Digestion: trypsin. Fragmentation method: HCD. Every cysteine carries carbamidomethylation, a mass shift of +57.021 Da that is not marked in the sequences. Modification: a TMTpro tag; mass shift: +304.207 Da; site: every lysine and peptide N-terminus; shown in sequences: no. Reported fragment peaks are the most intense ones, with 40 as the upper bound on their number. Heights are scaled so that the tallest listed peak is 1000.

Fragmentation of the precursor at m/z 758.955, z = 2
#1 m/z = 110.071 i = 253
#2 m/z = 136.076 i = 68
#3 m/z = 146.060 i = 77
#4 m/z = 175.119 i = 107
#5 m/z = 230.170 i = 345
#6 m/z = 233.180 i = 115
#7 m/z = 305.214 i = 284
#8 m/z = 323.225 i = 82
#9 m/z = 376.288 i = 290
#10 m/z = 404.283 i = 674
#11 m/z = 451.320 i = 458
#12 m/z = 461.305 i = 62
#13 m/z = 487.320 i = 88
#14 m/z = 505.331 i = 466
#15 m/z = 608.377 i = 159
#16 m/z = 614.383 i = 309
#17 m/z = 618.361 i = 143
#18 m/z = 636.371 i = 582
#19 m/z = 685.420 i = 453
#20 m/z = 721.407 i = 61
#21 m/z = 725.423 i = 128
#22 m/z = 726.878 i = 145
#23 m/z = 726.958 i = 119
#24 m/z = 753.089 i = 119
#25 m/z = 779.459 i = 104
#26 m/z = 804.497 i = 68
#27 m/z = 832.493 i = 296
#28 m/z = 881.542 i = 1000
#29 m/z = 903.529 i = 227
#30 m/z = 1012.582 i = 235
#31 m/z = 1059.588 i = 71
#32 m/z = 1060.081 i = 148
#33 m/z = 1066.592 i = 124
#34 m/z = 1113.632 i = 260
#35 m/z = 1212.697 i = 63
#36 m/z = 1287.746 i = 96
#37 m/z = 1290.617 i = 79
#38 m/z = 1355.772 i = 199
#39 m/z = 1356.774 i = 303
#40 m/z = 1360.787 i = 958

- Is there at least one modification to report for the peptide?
  Modifications to report: none.

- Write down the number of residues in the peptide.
  8 residues long.

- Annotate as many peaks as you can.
  451.320 y1; 614.383 y2; 685.420 y3; 881.542 y5; 1012.582 y6; 1113.632 y7; 404.283 b1; 505.331 b2; 636.371 b3; 832.493 b5; 903.529 b6; 1066.592 b7; 487.320 b2-H2O; 618.361 b3-H2O; 376.288 a1; 608.377 a3; 804.497 a5; 136.076 imm(Y); 305.214 cleaved tag

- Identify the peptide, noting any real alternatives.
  {"VTMPVAYK": "99%"}

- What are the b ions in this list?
  b1, b2, b3, b5, b6 and b7.

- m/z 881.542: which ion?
  For m/z 881.542, the assignment is y5: the last 5 residues (PVAYK), charge 1+.

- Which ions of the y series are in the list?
  y1, y2, y3, y5, y6 and y7.

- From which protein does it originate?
  Protein-glutamine gamma-glutamyltransferase K (Tgm1, Q9JLF6), residues 645 to 652.